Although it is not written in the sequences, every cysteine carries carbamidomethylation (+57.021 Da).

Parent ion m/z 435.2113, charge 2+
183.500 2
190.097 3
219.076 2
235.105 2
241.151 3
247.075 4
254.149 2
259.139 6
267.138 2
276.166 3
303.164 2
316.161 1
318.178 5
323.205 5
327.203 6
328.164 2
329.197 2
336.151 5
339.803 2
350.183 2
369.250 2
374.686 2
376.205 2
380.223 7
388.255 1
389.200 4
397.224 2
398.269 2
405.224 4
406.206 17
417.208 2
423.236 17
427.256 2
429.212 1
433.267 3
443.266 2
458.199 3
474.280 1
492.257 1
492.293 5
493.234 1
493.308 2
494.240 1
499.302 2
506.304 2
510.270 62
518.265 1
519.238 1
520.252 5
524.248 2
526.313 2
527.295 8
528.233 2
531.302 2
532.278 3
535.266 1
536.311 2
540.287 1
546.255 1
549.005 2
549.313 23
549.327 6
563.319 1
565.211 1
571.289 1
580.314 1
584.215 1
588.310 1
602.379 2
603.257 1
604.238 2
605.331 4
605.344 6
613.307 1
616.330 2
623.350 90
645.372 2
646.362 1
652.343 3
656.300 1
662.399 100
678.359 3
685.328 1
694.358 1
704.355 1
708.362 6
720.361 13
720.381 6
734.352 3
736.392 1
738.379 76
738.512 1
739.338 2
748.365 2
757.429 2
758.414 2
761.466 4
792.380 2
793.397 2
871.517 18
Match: MDLSFTR - 0.99
Monoisotopic mass: 868.4113 Da | Mass error: -3.7 ppm | Cleavages seen: 5 of 6 | Protein: Type 1 capsular polysaccharide biosynthesis protein J (CCNA_00433, A0A0H3C5W2) | Residues: 1-7 | Organism: Caulobacter vibrioides | Neutral mass: 868.408 Da | Residues the ladder does not order: T6-R7
Fragment annotation: 219.076 [a2], 247.075 [b2], 259.139 [y2-NH3], 276.166 [y2], 405.224 [y3-H2O], 406.206 [y3-NH3], 423.236 [y3], 492.257 [y4-H2O], 493.234 [y4-NH3], 510.270 [y4], 605.344 [y5-H2O], 623.350 [y5], 720.361 [y6-H2O], 738.379 [y6]

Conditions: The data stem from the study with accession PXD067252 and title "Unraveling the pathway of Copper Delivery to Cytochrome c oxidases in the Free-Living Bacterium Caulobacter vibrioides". Sample species: Caulobacter vibrioides NA1000. The sample: strain: NA1000; material: whole cells. Cleaved with trypsin. Run on timsTOF Pro.